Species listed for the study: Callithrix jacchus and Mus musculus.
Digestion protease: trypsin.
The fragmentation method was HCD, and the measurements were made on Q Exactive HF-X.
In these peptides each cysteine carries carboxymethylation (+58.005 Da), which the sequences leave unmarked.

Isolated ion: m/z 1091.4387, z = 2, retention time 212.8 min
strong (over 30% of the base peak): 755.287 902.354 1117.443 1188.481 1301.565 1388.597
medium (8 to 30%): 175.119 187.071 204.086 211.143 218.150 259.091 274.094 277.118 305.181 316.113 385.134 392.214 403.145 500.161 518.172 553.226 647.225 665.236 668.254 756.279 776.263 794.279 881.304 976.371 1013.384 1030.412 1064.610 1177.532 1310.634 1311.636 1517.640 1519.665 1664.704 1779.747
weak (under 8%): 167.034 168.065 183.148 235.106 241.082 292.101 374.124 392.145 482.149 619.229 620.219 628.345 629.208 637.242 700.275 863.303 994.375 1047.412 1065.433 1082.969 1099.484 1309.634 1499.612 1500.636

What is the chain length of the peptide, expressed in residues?
The peptide is 20 residues long.

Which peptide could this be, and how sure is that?
- SGEEDFESLASQFSDCSSAK	99%

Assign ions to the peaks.
internal-GE = 187.071, y2 = 218.150, internal-FS = 235.106, internal-EE-18 = 241.082, internal-EE = 259.091, internal-FE = 277.118, y3 = 305.181, internal-GEE = 316.113, b4-18 = 385.134, internal-EDF = 392.145, y4 = 392.214, b4 = 403.145, b5-18 = 500.161, b5 = 518.172, y5 = 553.226, a6 = 637.242, b6-18 = 647.225, b6 = 665.236, y6 = 668.254, y7 = 755.287, b7 = 794.279, b8-18 = 863.303, y8 = 902.354, y9-17 = 1013.384, y9 = 1030.412, b10 = 1065.433, y10 = 1117.443, y11 = 1188.481, y12 = 1301.565, y13 = 1388.597, y14 = 1517.640, y15 = 1664.704, y16 = 1779.747

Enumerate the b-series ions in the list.
b4, b5, b6, b7 and b10.